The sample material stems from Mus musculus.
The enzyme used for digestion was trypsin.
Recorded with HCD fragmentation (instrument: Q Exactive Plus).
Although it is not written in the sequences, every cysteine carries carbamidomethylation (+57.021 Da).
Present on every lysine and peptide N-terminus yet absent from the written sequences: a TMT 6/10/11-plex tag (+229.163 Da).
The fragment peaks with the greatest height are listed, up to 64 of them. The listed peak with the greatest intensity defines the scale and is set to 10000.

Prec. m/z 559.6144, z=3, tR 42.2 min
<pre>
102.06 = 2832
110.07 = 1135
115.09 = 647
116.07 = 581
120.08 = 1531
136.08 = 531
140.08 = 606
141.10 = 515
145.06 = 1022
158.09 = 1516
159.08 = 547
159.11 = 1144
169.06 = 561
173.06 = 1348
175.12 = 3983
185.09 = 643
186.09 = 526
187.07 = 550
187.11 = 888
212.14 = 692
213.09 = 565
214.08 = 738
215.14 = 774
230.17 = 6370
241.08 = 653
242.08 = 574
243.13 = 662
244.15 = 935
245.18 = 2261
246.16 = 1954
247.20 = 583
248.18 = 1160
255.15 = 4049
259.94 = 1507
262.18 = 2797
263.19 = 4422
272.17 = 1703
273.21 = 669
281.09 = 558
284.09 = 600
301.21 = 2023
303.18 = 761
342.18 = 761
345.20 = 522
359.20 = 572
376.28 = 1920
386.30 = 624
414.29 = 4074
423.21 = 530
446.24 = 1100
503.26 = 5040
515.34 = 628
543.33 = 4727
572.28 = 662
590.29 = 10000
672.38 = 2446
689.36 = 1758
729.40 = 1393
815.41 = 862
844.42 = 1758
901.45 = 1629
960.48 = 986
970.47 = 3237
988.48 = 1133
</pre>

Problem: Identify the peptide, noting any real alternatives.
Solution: ALEEGDGSVSGSSPR
P(correct): 99%

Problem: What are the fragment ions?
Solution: 102.06 immonium E, 145.06 internal GS, 158.09 y1-NH3, 159.08 internal EG-CO, 159.11 internal SV-CO, 169.06 internal EG-H2O, 173.06 internal GD, 175.12 y1, 185.09 internal SP, 187.07 internal EG, 187.11 internal SV, 215.14 internal LE-CO, 230.17 cleaved tag, 243.13 internal LE, 255.15 y2-NH3, 272.17 y2, 273.21 a1, 301.21 b1, 342.18 y3-NH3, 359.20 y3, 386.30 a2, 414.29 b2, 446.24 y4, 503.26 y5, 515.34 a3, 543.33 b3, 572.28 y6-H2O, 590.29 y6, 672.38 b4, 689.36 y7, 729.40 b5, 815.41 y9-H2O, 844.42 b6, 901.45 b7, 960.48 a8, 970.47 b8-H2O, 988.48 b8